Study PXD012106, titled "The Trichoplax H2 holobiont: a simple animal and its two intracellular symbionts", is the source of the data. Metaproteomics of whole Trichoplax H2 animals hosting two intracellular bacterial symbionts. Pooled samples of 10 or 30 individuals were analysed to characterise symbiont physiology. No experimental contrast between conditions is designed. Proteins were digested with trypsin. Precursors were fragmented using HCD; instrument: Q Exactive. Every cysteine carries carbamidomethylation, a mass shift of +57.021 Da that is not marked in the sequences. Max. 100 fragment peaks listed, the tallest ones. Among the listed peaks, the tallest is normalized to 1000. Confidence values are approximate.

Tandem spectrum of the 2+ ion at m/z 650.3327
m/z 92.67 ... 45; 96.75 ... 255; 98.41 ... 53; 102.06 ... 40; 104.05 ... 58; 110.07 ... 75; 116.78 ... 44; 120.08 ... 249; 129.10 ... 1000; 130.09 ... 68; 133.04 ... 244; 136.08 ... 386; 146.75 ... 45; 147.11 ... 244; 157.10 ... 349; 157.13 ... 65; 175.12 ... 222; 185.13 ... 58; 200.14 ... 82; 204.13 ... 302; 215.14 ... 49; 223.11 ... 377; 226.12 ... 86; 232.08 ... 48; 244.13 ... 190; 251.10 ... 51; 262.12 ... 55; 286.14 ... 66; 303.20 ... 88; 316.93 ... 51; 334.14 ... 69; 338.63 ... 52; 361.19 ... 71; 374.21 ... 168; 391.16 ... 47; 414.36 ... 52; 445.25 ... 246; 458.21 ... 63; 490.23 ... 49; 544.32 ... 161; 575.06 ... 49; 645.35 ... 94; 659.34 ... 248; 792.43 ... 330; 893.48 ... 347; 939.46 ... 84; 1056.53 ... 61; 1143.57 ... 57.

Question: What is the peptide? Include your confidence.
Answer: GVSYTFGGEVVGK 99%

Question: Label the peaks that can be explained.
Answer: 102.06 imm(E), 120.08 imm(F), 129.10 a2+, 130.09 y1-NH3+, 136.08 imm(Y), 147.11 y1+, 157.10 b2+, 204.13 y2+, 223.11 int. SY-CO, 226.12 b3-H2O+, 244.13 b3+, 251.10 int. SY, 262.12 int. FGG, 286.14 int. GEV, 303.20 y3+, 490.23 b5-H2O+, 645.35 y7+, 792.43 y8+, 893.48 y9+, 1056.53 y10+, 1143.57 y11+
Likely interfering peptide: SPCIVDDNCNIDVAAQR [z=3] - 175.12 y1+, 374.21 y3+, 445.25 y4+, 458.21 b4+, 544.32 y5+, 659.34 y6+